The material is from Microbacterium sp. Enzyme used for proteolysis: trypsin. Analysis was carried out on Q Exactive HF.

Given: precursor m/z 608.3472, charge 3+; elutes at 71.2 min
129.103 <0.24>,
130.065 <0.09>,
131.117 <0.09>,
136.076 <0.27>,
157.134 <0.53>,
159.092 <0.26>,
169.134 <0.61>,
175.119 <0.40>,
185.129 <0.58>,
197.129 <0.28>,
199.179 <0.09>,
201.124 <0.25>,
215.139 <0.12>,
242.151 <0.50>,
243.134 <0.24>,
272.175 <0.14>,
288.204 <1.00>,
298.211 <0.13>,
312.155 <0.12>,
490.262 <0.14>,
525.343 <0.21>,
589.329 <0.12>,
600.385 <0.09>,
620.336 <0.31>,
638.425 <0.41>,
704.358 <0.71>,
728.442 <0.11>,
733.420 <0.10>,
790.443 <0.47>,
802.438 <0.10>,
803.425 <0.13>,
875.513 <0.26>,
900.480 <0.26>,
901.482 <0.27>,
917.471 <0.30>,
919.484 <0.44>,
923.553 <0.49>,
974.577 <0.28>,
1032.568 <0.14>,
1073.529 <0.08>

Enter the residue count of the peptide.
17 amino acid residues.

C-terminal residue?
Arginine (R).

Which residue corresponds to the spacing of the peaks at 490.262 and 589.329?
gap=99.067; residue=valine (V); residue mass=99.068

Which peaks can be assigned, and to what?
175.12 [y1]; 288.20 [y2]; 490.26 [y4]; 589.33 [y5]; 704.36 [y6]; 803.43 [y7]; 900.48 [y8]; 525.34 [b5]; 638.43 [b6]; 923.55 [b9]; 790.44 [y15-H2O^2+]; 312.16 [internal-DPV]; 901.48 [y8 iso1]

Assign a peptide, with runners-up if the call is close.
#1 KPVTVLIGDPVDVSDLR (99%)

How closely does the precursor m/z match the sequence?
The m/z should be 608.3473 in theory, so the error is -0.1 ppm.

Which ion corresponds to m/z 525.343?
The ion at m/z 525.343 is b5, corresponding to the first 5 residues (KPVTV), charge 1+.

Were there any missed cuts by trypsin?
There are none.